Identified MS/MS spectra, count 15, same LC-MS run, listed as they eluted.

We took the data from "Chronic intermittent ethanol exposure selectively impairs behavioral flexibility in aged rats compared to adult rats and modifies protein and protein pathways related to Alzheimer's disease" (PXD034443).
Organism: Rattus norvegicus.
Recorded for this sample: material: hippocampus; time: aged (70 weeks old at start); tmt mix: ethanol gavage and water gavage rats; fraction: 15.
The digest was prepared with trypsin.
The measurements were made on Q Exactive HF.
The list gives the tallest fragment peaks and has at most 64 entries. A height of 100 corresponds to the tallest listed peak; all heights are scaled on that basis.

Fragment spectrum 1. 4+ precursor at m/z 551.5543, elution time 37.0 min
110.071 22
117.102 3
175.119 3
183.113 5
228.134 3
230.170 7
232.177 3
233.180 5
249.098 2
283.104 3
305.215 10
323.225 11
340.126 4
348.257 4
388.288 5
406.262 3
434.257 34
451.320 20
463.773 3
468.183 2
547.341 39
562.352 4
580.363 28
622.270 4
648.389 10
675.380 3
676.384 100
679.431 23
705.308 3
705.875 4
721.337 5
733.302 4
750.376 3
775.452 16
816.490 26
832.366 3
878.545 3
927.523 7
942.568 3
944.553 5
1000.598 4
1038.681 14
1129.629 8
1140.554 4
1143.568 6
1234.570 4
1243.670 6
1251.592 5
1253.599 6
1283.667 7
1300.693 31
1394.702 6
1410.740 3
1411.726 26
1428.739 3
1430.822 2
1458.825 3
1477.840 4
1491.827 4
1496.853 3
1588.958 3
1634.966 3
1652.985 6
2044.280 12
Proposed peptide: (tmtpro)-ELEVQGNGQQHVEK(tmtpro) [very high, 99%]
Modifications: a TMTpro tag on the N-terminus and a TMTpro tag on K14
Chemical formula: C82[13C]14H157N23[15N]4O31
Monoisotopic mass: 2202.1890 Da
Peak annotations:
ion	m/z
b3	676.384
b2	547.341
b1	434.257
y9	1300.693
y2	580.363
y10-NH3	1411.726
y4	816.490
y3	679.431
H immonium	110.071
y1	451.320
b4	775.452
tag ion	305.215
a3	648.389
y7	1129.629
y9-NH3	1283.667
y5-NH3	927.523
y8	1243.670
y5	944.553
y2-H2O	562.352
y10-H2O(2+)	705.875
internal VQ	228.134
y10	1428.739
a1	406.262
y5-H2O(2+)	463.773
y10-H2O	1410.740

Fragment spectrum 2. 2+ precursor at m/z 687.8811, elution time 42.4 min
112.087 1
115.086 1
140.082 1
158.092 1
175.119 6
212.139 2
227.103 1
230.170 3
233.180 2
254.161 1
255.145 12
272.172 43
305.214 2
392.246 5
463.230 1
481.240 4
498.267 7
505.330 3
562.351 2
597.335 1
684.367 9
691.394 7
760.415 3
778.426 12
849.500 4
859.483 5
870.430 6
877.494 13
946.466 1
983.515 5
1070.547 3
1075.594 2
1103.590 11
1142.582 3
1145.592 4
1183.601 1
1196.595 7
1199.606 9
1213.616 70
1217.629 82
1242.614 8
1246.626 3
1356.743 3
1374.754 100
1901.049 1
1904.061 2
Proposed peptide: (tmtpro)-SIGESVPEPR [very high, 99%]
Modifications: a TMTpro tag on the N-terminus
Chemical formula: C53[13C]7H100N14[15N]2O20
Monoisotopic mass: 1373.7475 Da
Peak annotations:
ion	m/z
precursor	1374.754
y2	272.172
b6	877.494
y2-NH3	255.145
b5	778.426
b8	1103.590
y6	684.367
b4	691.394
y4	498.267
y8	870.430
y1	175.119
b1	392.246
b6-H2O	859.483
y9	983.515
y4-NH3	481.240
a6	849.500
b5-H2O	760.415
b2	505.330
a8	1075.594
tag ion	305.214
b3	562.351
y5	597.335
R-NH3 immonium	112.087
y1-NH3	158.092
y2-H2O	254.161

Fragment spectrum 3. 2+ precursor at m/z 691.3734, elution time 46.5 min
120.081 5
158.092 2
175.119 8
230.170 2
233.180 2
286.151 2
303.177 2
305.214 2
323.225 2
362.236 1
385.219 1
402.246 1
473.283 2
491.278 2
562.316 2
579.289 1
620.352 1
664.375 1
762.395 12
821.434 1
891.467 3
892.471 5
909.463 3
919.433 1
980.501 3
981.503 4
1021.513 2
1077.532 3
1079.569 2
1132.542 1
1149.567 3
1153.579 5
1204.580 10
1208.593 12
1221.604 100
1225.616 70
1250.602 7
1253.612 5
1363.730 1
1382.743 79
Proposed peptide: (tmtpro)-GEAEAFAVGAR [high, 90%]
Modifications: a TMTpro tag on the N-terminus
Chemical formula: C54[13C]7H97N15[15N]2O19
Monoisotopic mass: 1380.7322 Da
Peak annotations:
ion	m/z
b5	762.395
y1	175.119
F immonium	120.081
b6	909.463
y9	891.467
b7	980.501
y1-NH3	158.092
y3-NH3	286.151
b8	1079.569
b2	491.278
b3	562.316
y5	473.283
tag ion	305.214
y3	303.177
y4-NH3	385.219
y4	402.246
y6	620.352
b1	362.236

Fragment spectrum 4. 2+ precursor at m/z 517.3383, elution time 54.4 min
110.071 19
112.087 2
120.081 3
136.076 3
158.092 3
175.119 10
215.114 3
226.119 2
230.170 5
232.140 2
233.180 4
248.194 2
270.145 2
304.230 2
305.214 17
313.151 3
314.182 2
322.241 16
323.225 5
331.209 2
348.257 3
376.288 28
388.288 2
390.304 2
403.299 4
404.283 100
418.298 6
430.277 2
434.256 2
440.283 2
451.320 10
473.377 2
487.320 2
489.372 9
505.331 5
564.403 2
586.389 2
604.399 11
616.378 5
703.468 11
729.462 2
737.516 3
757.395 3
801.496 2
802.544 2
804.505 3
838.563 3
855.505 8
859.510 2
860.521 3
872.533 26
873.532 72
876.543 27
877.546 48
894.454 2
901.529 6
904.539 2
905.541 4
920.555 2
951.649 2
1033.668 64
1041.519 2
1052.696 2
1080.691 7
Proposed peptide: (tmtpro)-LSVVVGR [high, 90%]
Modifications: a TMTpro tag on the N-terminus
Chemical formula: C40[13C]7H85N11[15N]2O12
Monoisotopic mass: 1032.6616 Da
Peak annotations:
ion	m/z
precursor	1033.668
tag ion	305.214
b3	604.399
b4	703.468
y1	175.119
b1	418.298
b2	505.331
y6	616.378
y1-NH3	158.092
y2-NH3	215.114
y3-NH3	314.182
a1	390.304
y2	232.140
R-NH3 immonium	112.087
b5	802.544
y3	331.209
b3-H2O	586.389
y4	430.277
b2-H2O	487.320

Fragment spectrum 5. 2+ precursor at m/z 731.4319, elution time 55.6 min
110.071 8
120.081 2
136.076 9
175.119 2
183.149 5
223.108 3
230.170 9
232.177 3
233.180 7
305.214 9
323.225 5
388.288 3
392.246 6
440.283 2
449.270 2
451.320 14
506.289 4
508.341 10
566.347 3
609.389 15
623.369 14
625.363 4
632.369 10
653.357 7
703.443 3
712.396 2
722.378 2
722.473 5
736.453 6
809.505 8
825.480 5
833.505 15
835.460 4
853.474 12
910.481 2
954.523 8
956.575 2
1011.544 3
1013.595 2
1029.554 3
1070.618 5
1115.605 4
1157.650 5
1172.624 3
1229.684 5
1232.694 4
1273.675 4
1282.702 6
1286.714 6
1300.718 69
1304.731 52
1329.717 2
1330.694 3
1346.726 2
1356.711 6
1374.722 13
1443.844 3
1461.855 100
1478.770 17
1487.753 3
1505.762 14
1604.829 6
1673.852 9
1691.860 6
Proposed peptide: (tmtpro)-SGGFSITGK(tmtpro) [very high, 99%]
Modifications: a TMTpro tag on the N-terminus and a TMTpro tag on K9
Chemical formula: C53[13C]14H110N12[15N]4O19
Monoisotopic mass: 1460.8484 Da
Peak annotations:
ion	m/z
precursor	1461.855
y3	609.389
y1	451.320
b6	853.474
y2	508.341
tag ion	305.214
b7	954.523
y5	809.505
b4	653.357
b1	392.246
y8	1070.618
a6	825.480
y4	722.473
b6-H2O	835.460
a4	625.363
b3	506.289
b8	1011.544
y7	1013.595
F immonium	120.081
b5-H2O	722.378
y6	956.575
b2	449.270

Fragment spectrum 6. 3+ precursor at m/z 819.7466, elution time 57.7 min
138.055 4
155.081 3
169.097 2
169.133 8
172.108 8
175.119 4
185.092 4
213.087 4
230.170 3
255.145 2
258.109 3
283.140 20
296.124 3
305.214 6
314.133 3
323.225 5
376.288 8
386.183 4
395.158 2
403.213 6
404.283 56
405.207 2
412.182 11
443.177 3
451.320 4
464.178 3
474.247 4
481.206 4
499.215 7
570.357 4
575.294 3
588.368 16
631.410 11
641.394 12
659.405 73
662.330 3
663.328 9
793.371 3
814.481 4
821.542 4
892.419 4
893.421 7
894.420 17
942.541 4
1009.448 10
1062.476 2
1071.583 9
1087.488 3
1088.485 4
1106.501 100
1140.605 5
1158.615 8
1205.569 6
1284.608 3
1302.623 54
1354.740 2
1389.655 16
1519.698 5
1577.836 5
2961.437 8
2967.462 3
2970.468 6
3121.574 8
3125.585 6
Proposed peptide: (tmtpro)-VPSAPGQESPVPDTESTAPMR [high, 90%]
Modifications: a TMTpro tag on the N-terminus
Chemical formula: C98[13C]7H170N26[15N]2O37S
Monoisotopic mass: 2456.2178 Da
Peak annotations:
ion	m/z
b4	659.405
b1	404.283
internal PGQ	283.140
b3	588.368
b4-H2O	641.394
internal PGQE	412.182
a4	631.410
a1	376.288
internal PGQES	499.215
y3	403.213
tag ion	305.214
b3-H2O	570.357
y1	175.119
y8	892.419
y3-NH3	386.183
y4	474.247
y5	575.294
y6	662.330
internal ESP	314.133
internal ESP-H2O	296.124
internal PDTE	443.177

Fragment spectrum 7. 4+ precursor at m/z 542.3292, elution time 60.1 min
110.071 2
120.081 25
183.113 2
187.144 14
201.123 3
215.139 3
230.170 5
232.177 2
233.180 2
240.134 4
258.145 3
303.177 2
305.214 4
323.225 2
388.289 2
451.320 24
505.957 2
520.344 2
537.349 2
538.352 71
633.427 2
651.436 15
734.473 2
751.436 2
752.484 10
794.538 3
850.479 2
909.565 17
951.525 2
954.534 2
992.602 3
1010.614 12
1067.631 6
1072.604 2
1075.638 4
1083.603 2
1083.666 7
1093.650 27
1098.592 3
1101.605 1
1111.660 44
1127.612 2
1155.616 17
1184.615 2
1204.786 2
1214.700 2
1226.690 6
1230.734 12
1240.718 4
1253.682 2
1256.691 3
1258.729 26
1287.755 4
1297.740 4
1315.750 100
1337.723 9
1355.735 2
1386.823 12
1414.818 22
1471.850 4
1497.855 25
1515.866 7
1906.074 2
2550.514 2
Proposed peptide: (tmtpro)-GK(tmtpro)DTTFGVTLSK(tmtpro) [very high, 99%]
Modifications: a TMTpro tag on the N-terminus, a TMTpro tag on K2 and a TMTpro tag on K12
Chemical formula: C79[13C]21H167N17[15N]6O28
Monoisotopic mass: 2165.2878 Da
Peak annotations:
ion	m/z
b7	1315.750
y2	538.352
b5	1111.660
b5-H2O	1093.650
b6	1258.729
b9-H2O	1497.855
F immonium	120.081
y1	451.320
b8	1414.818
b3	909.565
y3	651.436
internal TL-CO	187.144
a6	1230.734
a8	1386.823
b4	1010.614
y4	752.484
b9	1515.866
a5	1083.666
tag ion	305.214
a7	1287.755
internal GVT-H2O	240.134
b6-H2O	1240.718
b7-H2O	1297.740
b4-H2O	992.602
b2	794.538
internal VT	201.123
internal TL	215.139
internal GVT	258.145
internal VT-H2O	183.113
y10-NH3	1355.735
y3-H2O	633.427
y4-H2O	734.473
y2-H2O	520.344

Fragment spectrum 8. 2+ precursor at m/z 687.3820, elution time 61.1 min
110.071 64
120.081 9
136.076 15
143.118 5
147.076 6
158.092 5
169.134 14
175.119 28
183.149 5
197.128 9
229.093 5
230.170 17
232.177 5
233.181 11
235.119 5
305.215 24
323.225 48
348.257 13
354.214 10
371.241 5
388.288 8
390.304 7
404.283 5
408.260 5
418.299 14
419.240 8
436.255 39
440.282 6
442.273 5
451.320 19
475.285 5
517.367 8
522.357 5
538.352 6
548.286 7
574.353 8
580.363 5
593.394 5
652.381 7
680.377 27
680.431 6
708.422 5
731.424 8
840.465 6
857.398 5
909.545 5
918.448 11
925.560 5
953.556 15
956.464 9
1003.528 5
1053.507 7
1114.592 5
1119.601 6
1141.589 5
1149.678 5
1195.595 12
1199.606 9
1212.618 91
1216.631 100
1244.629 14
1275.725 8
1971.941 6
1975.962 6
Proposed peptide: (tmtpro)-LVYC(cam)YPVR [high, 90%]
Modifications: a TMTpro tag on the N-terminus and carbamidomethylation on C4
Chemical formula: C58[13C]7H101N13[15N]2O15S
Monoisotopic mass: 1372.7498 Da
Peak annotations:
ion	m/z
y1	175.119
tag ion	305.215
Y immonium	136.076
b1	418.299
y3-NH3	354.214
y7	956.464
b2	517.367
a1	390.304
b3	680.431
b4	840.465
y1-NH3	158.092
y6	857.398
y3	371.241
b5	1003.528

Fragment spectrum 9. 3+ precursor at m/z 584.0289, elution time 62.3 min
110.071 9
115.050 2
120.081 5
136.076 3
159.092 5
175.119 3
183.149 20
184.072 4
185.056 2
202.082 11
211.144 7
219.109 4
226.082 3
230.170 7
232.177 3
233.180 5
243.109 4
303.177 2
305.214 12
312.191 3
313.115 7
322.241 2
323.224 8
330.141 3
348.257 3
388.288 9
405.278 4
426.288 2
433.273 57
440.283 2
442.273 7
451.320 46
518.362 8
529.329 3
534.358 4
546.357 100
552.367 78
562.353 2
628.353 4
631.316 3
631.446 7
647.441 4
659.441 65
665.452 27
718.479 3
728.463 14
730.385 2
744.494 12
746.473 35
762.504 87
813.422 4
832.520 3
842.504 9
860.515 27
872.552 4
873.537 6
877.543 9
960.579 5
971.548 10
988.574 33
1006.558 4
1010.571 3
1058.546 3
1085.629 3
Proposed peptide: (tmtpro)-QLLSNQPLTK(tmtpro) [very high, 99%]
Modifications: a TMTpro tag on the N-terminus and a TMTpro tag on K10
Chemical formula: C66[13C]14H138N16[15N]4O22
Monoisotopic mass: 1749.0646 Da
Peak annotations:
ion	m/z
b2	546.357
y4	762.504
y2	552.367
b3	659.441
b1	433.273
y1	451.320
b4	746.473
b6	988.574
y3	665.452
b5	860.515
internal PL-CO	183.149
b4-H2O	728.463
tag ion	305.214
y4-H2O	744.494
internal SN	202.082
b6-NH3	971.548
b5-H2O	842.504
a2	518.362
internal PL	211.144
a3	631.446
y5-NH3	873.537
a6	960.579
a1	405.278
y5-H2O	872.552
internal NQ	243.109
internal SN-H2O	184.072
y2-H2O	534.358
y3-H2O	647.441
internal SNQ	330.141
internal PLT	312.191
b7	1085.629
a4	718.479
a5	832.520
b2-NH3	529.329

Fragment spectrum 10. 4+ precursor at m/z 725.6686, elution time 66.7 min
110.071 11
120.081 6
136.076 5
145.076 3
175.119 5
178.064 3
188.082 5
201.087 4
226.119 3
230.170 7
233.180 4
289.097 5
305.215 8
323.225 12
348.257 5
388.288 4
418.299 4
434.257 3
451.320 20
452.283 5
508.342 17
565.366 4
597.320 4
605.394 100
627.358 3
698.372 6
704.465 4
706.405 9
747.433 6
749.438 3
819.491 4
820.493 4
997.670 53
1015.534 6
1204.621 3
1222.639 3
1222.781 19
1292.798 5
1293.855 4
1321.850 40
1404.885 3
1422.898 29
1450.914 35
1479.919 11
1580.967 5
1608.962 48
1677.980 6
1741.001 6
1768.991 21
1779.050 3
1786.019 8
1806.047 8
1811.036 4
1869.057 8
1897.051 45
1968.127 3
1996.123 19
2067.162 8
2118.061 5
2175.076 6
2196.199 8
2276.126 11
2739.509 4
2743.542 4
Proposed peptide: (tmtpro)-FIK(tmtpro)PQVTGEC(cam)QVAEVPGK(tmtpro) [very high, 99%]
Modifications: a TMTpro tag on the N-terminus, a TMTpro tag on K3, carbamidomethylation on C10 and a TMTpro tag on K18
Chemical formula: C112[13C]21H218N26[15N]6O36S
Monoisotopic mass: 2898.6459 Da
Peak annotations:
ion	m/z
y3	605.394
b3	997.670
b9	1608.962
b11	1897.051
b6	1321.850
b7	1422.898
b10	1768.991
y1	451.320
b12	1996.123
b5	1222.781
y2	508.342
b8	1479.919
b14	2196.199
b13	2067.162
tag ion	305.215
a11	1869.057
a10	1741.001
F immonium	120.081
internal C(cam)Q	289.097
a9	1580.967
b1	452.283
a6	1293.855
internal AE	201.087
y4	704.465
b2	565.366
b7-H2O	1404.885
internal PQ	226.119
a12	1968.127

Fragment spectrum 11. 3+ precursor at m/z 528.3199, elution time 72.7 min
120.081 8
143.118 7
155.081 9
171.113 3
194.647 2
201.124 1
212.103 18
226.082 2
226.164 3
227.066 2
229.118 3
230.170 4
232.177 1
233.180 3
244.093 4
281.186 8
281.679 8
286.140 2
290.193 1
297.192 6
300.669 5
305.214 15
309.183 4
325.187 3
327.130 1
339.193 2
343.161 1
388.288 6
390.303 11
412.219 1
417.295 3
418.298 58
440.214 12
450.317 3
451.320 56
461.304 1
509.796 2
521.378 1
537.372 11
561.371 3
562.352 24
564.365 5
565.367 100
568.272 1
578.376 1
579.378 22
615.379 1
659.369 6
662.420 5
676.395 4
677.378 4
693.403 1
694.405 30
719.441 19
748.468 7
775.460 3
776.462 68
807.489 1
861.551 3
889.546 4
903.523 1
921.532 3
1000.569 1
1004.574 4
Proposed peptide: (tmtpro)-LFPGGLDQK(tmtpro) [very high, 99%]
Modifications: a TMTpro tag on the N-terminus and a TMTpro tag on K9
Chemical formula: C61[13C]14H121N13[15N]4O19
Monoisotopic mass: 1581.9376 Da
Peak annotations:
ion	m/z
b2	565.367
b5	776.462
b1	418.298
y1	451.320
y3	694.405
y2-NH3	562.352
y2	579.378
b4	719.441
internal PGG	212.103
tag ion	305.214
internal PGGLD	440.214
a2	537.372
a1	390.303
internal PG	155.081
F immonium	120.081
y2-NH3(2+)	281.679
internal GL-CO	143.118
a5	748.468
b3	662.420
b6	889.546
y3-NH3	677.378
internal DQ	244.093
y3-H2O	676.395
b7	1004.574
a6	861.551
y6	921.532
internal GL	171.113
internal PGGL	325.187
y2-H2O	561.371
y1(2+)	226.164
internal LD	229.118
y3-NH3(2+)	339.193
y7(2+)	509.796
internal GLD	286.140
internal GGLD	343.161
y2(2+)	290.193
y7-H2O	1000.569
y6-H2O	903.523
y4	807.489
internal PGGLDQ	568.272
internal LD-CO	201.124

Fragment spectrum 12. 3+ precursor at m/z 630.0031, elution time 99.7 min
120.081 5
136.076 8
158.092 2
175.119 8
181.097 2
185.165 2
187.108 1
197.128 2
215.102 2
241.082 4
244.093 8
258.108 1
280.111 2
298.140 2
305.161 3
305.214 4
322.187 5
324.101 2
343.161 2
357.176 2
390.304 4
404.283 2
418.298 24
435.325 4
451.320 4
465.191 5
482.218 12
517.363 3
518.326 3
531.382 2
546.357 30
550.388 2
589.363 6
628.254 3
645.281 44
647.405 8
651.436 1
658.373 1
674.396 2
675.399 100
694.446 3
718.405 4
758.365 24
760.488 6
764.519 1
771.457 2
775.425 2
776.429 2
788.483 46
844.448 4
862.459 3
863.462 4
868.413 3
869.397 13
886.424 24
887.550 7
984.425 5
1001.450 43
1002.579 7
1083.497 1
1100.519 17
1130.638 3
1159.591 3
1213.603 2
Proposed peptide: (tmtpro)-LQELVDQLYC(cam)FR [very high, 99%]
Modifications: a TMTpro tag on the N-terminus and carbamidomethylation on C10
Chemical formula: C79[13C]7H135N19[15N]2O24S
Monoisotopic mass: 1886.9885 Da
Peak annotations:
ion	m/z
b3	675.399
b4	788.483
y4	645.281
y7	1001.450
b2	546.357
y5	758.365
y6	886.424
b1	418.298
y8	1100.519
y6-NH3	869.397
y3	482.218
y1	175.119
a3	647.405
Y immonium	136.076
internal DQ	244.093
b6	1002.579
b5	887.550
a4	760.488
y2	322.187
y3-NH3	465.191
y7-NH3	984.425
F immonium	120.081
tag ion	305.214
a1	390.304
y2-NH3	305.161
y4-NH3	628.254
b7	1130.638
internal YC(cam)	324.101
internal VD	215.102
internal DQL	357.176
internal VDQ	343.161
y9	1213.603
y1-NH3	158.092
b4-NH3	771.457
internal QE	258.108
internal VD-CO	187.108
b3-NH3	658.373
y8-NH3	1083.497

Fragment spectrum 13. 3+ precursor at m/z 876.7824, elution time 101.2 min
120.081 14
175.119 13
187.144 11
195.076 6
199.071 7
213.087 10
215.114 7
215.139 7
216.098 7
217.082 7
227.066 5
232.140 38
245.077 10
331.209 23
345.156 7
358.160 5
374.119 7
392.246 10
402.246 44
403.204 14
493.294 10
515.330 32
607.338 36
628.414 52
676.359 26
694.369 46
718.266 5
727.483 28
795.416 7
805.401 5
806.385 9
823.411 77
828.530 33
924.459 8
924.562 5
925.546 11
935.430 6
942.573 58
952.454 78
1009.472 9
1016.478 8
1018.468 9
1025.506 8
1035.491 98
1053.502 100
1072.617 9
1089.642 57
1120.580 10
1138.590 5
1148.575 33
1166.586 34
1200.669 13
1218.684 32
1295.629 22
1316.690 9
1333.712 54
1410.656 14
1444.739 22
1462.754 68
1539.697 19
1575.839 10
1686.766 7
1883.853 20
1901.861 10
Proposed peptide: (tmtpro)-STNSEETIEDEFNTVLLAVGR [very high, 99%]
Modifications: a TMTpro tag on the N-terminus
Chemical formula: C106[13C]7H183N27[15N]2O42
Monoisotopic mass: 2627.3251 Da
Peak annotations:
ion	m/z
b7	1053.502
b7-H2O	1035.491
b6	952.454
b5	823.411
y13	1462.754
y9	942.573
y10	1089.642
y12	1333.712
y6	628.414
b4	694.369
y4	402.246
y2	232.140
b3	607.338
b8	1166.586
y8	828.530
b8-H2O	1148.575
y11	1218.684
y5	515.330
y7	727.483
b4-H2O	676.359
y3	331.209
b9	1295.629
y13-H2O	1444.739
b14-H2O	1883.853
b11	1539.697
b10	1410.656
F immonium	120.081
y11-H2O	1200.669
y1	175.119
internal TI-CO	187.144
y9-NH3	925.546
b14	1901.861
y14	1575.839
internal ED	245.077
b1	392.246
b2	493.294
y10-NH3	1072.617
y12-NH3	1316.690
b5-NH3	806.385
a7	1025.506
a6	924.459
internal TI	215.139
internal SE-H2O	199.071
y2-NH3	215.114
internal SE	217.082
b12	1686.766
a5	795.416
internal TN	216.098
internal EDE	374.119
b6-NH3	935.430
internal IED	358.160
internal ED-H2O	227.066
y9-H2O	924.562
b5-H2O	805.401
a8	1138.590

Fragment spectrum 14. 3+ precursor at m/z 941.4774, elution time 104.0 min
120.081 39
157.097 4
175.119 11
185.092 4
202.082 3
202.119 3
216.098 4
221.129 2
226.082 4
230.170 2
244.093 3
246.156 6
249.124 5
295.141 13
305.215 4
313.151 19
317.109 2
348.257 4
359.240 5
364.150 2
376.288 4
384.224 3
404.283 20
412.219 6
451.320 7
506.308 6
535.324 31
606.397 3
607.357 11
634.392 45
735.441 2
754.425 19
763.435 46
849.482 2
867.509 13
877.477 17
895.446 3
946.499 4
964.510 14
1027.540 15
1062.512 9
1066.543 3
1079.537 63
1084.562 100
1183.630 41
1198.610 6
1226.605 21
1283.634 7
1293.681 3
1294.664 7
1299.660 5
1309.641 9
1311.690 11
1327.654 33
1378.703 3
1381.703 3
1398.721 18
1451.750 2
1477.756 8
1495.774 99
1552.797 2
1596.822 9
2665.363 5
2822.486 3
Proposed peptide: (tmtpro)-VMVENSDFTPSQVGC(cam)LFTFLAR [very high, 99%]
Modifications: a TMTpro tag on the N-terminus and carbamidomethylation on C15
Chemical formula: C120[13C]7H197N29[15N]2O37S2
Monoisotopic mass: 2821.4104 Da
Peak annotations:
ion	m/z
y9	1084.562
y13	1495.774
b7	1079.537
b4	763.435
b3	634.392
y10	1183.630
F immonium	120.081
b9	1327.654
b2	535.324
b8	1226.605
b1	404.283
y6	754.425
internal PSQ	313.151
y12	1398.721
b5	877.477
y8	1027.540
b6	964.510
y7	867.509
internal PSQ-H2O	295.141
y5	607.357
y11	1311.690
y1	175.119
b9-H2O	1309.641
b7-NH3	1062.512
y14	1596.822
y13-H2O	1477.756
y11-NH3	1294.664
y4	506.308
a8	1198.610
y2	246.156
internal PSQV	412.219
y3	359.240
a9	1299.660
internal FT	249.124
b6-H2O	946.499
internal PS	185.092
a1	376.288
internal SQ	216.098
internal EN-H2O	226.082
tag ion	305.215
internal VG	157.097
y11-H2O	1293.681
internal NS	202.082
a3	606.397
y12-NH3	1381.703
internal EN	244.093
y9-H2O	1066.543
internal NSD	317.109
a4	735.441
internal FT-CO	221.129
internal DFT	364.150
a5	849.482

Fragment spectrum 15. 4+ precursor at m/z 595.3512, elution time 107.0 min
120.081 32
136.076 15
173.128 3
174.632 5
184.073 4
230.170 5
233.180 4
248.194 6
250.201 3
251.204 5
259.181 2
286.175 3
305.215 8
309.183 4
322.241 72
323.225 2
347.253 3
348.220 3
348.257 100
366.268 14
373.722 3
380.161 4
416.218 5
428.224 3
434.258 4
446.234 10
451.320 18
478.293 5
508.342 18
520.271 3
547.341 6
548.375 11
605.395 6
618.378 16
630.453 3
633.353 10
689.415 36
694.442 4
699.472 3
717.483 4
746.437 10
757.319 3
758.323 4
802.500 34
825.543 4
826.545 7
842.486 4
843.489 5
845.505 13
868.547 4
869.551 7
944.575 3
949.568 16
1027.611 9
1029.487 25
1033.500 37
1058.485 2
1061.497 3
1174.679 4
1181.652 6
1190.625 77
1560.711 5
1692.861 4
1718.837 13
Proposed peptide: (tmtpro)-ELAALFYSVVVSTVSGK(tmtpro) [very high, 99%]
Modifications: a TMTpro tag on the N-terminus and a TMTpro tag on K17
Chemical formula: C98[13C]14H182N20[15N]4O31
Monoisotopic mass: 2377.3754 Da
Peak annotations:
ion	m/z
b4	689.415
b5	802.500
F immonium	120.081
y1	451.320
y2	508.342
b3	618.378
b6	949.568
Y immonium	136.076
tag ion	305.215
b8-H2O	1181.652
b2	547.341
b1	434.258
y4	694.442
internal SVV	286.175